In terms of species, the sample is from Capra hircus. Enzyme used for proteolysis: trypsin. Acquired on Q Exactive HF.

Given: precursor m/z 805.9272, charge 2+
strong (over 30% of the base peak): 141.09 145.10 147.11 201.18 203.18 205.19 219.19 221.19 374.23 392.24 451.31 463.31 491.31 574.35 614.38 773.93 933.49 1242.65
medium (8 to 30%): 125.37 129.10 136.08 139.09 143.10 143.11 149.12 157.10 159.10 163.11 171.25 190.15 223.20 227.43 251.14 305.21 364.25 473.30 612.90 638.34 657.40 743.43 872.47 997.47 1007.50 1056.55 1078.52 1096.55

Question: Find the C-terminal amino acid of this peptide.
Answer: Lysine [K].

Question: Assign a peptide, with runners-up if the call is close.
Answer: (+304.21)-SVM(+15.99)TEEYK(+304.21)
Estimated confidence: 99%
Competing matches: none found

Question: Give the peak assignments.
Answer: 451.31 [y1] | 614.38 [y2] | 743.43 [y3] | 872.47 [y4] | 392.24 [b1] | 491.31 [b2] | 638.34 [b3] | 997.47 [b6] | 1056.55 [y6-64] | 473.30 [b2-18] | 574.35 [b3-64] | 364.25 [a1] | 463.31 [a2] | 773.93 [prec-64^2+] | 136.08 [imm(Y)] | 305.21 [intact tag]

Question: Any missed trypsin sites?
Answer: It has none.

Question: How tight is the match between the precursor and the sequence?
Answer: Theoretical m/z 805.9314; mass error -5.2 ppm.

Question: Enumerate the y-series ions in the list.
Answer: y1, y2, y3 and y4.